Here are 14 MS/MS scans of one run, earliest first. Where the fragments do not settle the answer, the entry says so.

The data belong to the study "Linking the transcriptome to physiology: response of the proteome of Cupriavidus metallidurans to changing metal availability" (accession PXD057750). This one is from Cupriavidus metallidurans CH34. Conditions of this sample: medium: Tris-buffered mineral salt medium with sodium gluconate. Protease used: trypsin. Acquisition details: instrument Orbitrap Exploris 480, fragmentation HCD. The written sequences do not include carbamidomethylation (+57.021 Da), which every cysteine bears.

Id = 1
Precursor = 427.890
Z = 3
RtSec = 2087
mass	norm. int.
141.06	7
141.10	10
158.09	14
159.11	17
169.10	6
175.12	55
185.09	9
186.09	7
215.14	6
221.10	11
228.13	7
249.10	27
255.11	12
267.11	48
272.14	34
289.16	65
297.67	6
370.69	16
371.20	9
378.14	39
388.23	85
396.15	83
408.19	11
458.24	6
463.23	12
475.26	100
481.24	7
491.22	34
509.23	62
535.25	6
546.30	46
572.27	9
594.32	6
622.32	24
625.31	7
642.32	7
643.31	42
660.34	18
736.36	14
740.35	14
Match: EHELLNASVNR - 99%
Ions assigned: 158.09 y1-NH3 | 175.12 y1 | 186.09 int(NA) | 228.13 int(LN) | 249.10 b2-H2O | 267.11 b2 | 272.14 y2-NH3 | 289.16 y2 | 378.14 b3-H2O | 388.23 y3 | 396.15 b3 | 458.24 y4-NH3 | 475.26 y4 | 481.24 a4 | 491.22 b4-H2O | 509.23 b4 | 546.30 y5 | 594.32 a5 | 622.32 b5 | 643.31 y6-NH3 | 660.34 y6 | 736.36 b6

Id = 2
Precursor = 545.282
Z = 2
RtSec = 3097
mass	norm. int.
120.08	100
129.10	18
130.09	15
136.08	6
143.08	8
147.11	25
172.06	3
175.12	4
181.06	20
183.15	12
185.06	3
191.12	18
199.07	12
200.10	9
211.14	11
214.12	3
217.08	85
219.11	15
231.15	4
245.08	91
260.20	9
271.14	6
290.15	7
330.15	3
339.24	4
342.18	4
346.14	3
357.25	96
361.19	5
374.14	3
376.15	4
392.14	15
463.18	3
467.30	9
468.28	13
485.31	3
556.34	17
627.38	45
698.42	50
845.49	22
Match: DEFAAAQPLK - 99%
Ions assigned: 120.08 imm(F) | 129.10 y1-H2O | 130.09 y1-NH3 | 143.08 int(AA) | 147.11 y1 | 183.15 int(PL-CO) | 191.12 int(FA-CO) | 200.10 int(AQ) | 211.14 int(PL) | 214.12 int(AAA) | 217.08 a2 | 219.11 int(FA) | 245.08 b2 | 260.20 y2 | 271.14 int(AAQ) | 290.15 int(FAA) | 339.24 y3-H2O | 342.18 int(AAAQ) | 357.25 y3 | 361.19 int(FAAA) | 374.14 b3-H2O | 392.14 b3 | 463.18 b4 | 467.30 y4-H2O | 468.28 y4-NH3 | 485.31 y4 | 556.34 y5 | 627.38 y6 | 698.42 y7 | 845.49 y8

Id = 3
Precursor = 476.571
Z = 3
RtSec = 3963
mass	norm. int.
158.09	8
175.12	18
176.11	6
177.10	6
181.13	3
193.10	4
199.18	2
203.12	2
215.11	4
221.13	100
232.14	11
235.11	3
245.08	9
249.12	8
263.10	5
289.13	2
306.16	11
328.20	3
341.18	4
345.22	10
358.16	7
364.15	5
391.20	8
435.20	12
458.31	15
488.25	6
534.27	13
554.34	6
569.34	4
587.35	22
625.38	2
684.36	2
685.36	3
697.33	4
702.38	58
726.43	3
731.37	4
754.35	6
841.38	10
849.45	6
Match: KDFPVSGYVEMR - 99%
Ions assigned: 158.09 y1-NH3 | 175.12 y1 | 289.13 y2-NH3 | 306.16 y2 | 341.18 int(PVSG) | 391.20 b3 | 435.20 y3 | 488.25 b4 | 534.27 y4 | 697.33 y5 | 731.37 b7 | 754.35 y6 | 841.38 y7
Likely interfering peptide: TFDELIGR (2+), giving 232.14 y2 | 249.12 b2 | 345.22 y3 | 364.15 b3 | 458.31 y4 | 587.35 y5 | 702.38 y6 | 849.45 y7

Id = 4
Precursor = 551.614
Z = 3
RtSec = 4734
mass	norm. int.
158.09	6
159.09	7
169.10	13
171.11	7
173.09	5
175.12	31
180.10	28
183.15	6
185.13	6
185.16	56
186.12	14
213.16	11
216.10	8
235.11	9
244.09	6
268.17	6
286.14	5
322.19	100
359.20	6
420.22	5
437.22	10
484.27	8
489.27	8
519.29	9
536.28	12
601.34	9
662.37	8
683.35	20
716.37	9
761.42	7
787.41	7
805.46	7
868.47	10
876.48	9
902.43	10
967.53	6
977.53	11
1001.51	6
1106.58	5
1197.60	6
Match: ILDDNLALM(ox)ASTGFR - 60%
Ions assigned: 158.09 y1-NH3 | 175.12 y1 | 322.19 y2 | 868.47 b8

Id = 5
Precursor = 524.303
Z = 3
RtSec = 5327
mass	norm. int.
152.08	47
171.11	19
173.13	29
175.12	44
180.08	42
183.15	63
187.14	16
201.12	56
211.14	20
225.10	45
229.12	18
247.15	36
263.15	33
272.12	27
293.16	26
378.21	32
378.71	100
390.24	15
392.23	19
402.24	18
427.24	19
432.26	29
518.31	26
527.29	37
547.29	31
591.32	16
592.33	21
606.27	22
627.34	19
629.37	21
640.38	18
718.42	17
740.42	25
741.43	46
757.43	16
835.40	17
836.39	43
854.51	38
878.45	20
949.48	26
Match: KDTVTVGIQNLLNR - 90%
Ions assigned: 175.12 y1 | 402.24 y3 | 518.31 parent-H2O+++ | 627.34 b6-NH3 | 629.37 y5 | 757.43 y6

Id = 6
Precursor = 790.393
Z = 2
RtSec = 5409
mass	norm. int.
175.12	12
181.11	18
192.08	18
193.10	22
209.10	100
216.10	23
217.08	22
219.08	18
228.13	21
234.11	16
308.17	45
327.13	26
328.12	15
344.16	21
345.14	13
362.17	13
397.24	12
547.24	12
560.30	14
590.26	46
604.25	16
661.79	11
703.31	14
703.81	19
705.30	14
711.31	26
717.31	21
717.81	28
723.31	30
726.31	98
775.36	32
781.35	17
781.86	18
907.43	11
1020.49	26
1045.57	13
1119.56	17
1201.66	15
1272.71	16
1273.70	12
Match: DMSNKFPSIVVQNT - 90%
Ions assigned: 216.10 y2-H2O | 217.08 y2-NH3 | 219.08 a2 | 234.11 y2 | 344.16 y3-H2O | 345.14 y3-NH3 | 362.17 y3 | 397.24 int(PSIV) | 560.30 y5 | 705.30 b6-H2O | 723.31 b6 | 1020.49 b9 | 1119.56 b10

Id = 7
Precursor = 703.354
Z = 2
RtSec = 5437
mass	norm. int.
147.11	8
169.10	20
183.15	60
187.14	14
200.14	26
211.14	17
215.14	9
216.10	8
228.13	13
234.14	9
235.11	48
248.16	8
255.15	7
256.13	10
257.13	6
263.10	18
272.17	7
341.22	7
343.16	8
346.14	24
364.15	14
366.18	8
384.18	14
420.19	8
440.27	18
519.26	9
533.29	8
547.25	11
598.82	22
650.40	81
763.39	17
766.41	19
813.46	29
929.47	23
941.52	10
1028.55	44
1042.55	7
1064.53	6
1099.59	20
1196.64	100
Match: DFTLYYQQISK - 99%
Ions assigned: 147.11 y1 | 234.14 y2 | 235.11 a2 | 263.10 b2 | 346.14 b3-H2O | 364.15 b3 | 420.19 int(YQQ) | 766.41 y6 | 929.47 y7 | 1042.55 y8

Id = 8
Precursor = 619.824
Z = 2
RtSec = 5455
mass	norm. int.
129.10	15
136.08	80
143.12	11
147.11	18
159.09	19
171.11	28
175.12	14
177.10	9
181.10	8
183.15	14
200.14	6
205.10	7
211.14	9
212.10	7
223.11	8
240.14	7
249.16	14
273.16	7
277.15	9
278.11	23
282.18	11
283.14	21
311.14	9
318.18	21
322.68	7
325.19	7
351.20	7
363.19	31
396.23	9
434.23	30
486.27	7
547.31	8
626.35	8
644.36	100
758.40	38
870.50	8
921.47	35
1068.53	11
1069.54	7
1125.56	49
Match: IGFYNPLASEK - 99%
Ions assigned: 129.10 y1-H2O | 136.08 imm(Y) | 143.12 a2 | 147.11 y1 | 171.11 b2 | 177.10 int(GF-CO) | 183.15 int(PL-CO) | 205.10 int(GF) | 211.14 int(PL) | 212.10 int(NP) | 278.11 int(YN) | 282.18 int(PLA) | 283.14 int(FY-CO) | 311.14 int(FY) | 318.18 b3 | 322.68 y6++ | 325.19 int(NPL) | 363.19 y3 | 434.23 y4 | 547.31 y5 | 626.35 y6-H2O | 644.36 y6 | 758.40 y7 | 921.47 y8 | 1068.53 y9 | 1125.56 y10

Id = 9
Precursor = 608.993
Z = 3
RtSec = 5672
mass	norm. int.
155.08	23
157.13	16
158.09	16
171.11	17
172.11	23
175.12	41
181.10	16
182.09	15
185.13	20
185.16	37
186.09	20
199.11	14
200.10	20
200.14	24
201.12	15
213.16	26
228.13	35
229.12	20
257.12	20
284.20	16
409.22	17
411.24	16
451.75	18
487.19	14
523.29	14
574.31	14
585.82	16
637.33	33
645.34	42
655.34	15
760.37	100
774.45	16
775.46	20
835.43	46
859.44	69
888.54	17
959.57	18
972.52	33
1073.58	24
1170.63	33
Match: QAINIDPTLVDAYHVR - 99%
Ions assigned: 157.13 int(AI-CO) | 158.09 y1-NH3 | 171.11 int(PT-CO) | 172.11 a2 | 175.12 y1 | 181.10 int(PT-H2O) | 182.09 b2-H2O | 185.13 int(AI) | 185.16 int(LV-CO) | 199.11 int(PT) | 200.10 b2 | 200.14 int(IN-CO) | 201.12 int(ID-CO) | 213.16 int(LV) | 228.13 int(IN) | 229.12 int(ID) | 409.22 b4-H2O | 411.24 y3 | 523.29 b5-NH3 | 574.31 y4 | 585.82 y10++ | 637.33 b6-H2O | 645.34 y5 | 655.34 b6 | 760.37 y6 | 835.43 b8-H2O | 859.44 y7 | 972.52 y8 | 1073.58 y9 | 1170.63 y10

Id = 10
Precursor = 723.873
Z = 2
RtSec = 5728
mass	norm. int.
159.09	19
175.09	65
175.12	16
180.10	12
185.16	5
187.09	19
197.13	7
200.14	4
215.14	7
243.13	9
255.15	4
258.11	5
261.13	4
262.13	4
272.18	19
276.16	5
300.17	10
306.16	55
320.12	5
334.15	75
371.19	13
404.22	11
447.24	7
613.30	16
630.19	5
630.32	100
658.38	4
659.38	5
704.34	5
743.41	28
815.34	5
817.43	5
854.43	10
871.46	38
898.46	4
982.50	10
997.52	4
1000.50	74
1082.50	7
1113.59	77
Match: FWIEQLPEQTR - 99%
Ions assigned: 159.09 imm(W) | 175.12 y1 | 215.14 int(IE-CO) | 243.13 int(IE) | 258.11 int(EQ) | 272.18 int(WI-CO) | 276.16 y2 | 300.17 int(WI) | 306.16 a2 | 334.15 b2 | 371.19 int(IEQ) | 404.22 y3 | 447.24 b3 | 613.30 y5-NH3 | 630.32 y5 | 704.34 b5 | 743.41 y6 | 854.43 y7-NH3 | 871.46 y7 | 982.50 y8-H2O | 1000.50 y8 | 1113.59 y9

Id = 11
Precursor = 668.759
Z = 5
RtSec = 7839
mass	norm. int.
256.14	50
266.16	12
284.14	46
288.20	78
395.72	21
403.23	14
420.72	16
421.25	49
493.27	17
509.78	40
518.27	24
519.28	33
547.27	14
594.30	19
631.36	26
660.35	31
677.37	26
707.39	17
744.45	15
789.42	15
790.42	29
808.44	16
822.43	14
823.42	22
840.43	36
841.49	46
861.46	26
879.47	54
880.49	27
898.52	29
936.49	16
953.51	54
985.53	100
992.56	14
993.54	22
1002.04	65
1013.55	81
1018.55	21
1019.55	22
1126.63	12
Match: QGQHLLYITPWPPTGLWTHKPVGTLDDLR - 90%
Ions assigned: 256.14 int(PW-CO) | 266.16 int(HK) | 284.14 int(PW) | 288.20 y2 | 403.23 y3 | 420.72 b7++ | 493.27 y9++ | 519.28 b9-NH3++ | 547.27 b5-NH3 | 660.35 b6-NH3 | 677.37 b6 | 789.42 y7 | 823.42 b7-NH3 | 840.43 b7 | 936.49 b8-NH3 | 953.51 b8 | 985.53 y9 | 1002.04 y18++
Likely interfering peptide: M(ox)VPHLITALNGPLLELEK (3+), giving 594.30 b5 | 707.39 b6 | 744.45 y6 | 808.44 b7 | 879.47 b8 | 898.52 y8 | 992.56 b9

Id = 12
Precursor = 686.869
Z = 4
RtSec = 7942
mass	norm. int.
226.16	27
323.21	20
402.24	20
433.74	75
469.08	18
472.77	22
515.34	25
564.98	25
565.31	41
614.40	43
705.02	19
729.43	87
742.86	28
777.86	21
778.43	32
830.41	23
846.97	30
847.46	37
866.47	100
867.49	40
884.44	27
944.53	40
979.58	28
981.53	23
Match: APPKEMIDAVHSYGGIVLHDVINIR - 90%
Ions assigned: 226.16 int(PK) | 323.21 int(PPK) | 402.24 y3 | 433.74 y7++ | 515.34 y4 | 564.98 y15+++ | 565.31 y15+++ iso1 | 614.40 y5 | 729.43 y6 | 778.43 y14++ | 846.97 y15++ | 866.47 y7 | 979.58 y8

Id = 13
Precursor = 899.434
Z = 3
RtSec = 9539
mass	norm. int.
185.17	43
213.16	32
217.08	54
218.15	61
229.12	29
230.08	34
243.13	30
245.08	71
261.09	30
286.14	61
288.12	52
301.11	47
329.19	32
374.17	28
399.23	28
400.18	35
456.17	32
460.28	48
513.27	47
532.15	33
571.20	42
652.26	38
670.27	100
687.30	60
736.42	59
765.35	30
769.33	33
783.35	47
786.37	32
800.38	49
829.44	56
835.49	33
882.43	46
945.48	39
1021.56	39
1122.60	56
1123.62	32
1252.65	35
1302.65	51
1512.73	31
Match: DEDGDVLGVTALEMETGEVYILEAK - 90%
Ions assigned: 217.08 a2 | 218.15 y2 | 245.08 b2 | 286.14 int(GEV) | 288.12 int(ETG) | 329.19 y3-H2O | 374.17 int(LEM) | 460.28 y4 | 532.15 b5 | 736.42 y6 | 835.49 y7 | 1021.56 y9 | 1122.60 y10

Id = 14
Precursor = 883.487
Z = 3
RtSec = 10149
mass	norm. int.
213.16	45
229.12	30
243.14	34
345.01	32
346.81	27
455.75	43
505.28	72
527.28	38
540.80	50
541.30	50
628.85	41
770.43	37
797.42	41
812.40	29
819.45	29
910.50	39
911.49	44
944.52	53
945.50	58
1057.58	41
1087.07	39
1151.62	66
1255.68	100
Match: DPDKIVEIVAALEPTLGGVNLEDIK - 90%
Ions assigned: 213.16 int(IV) | 455.75 b8++ | 505.28 b9++ | 540.80 b10++ | 910.50 b8 | 944.52 y9 | 1057.58 y10 | 1151.62 b11 | 1255.68 y12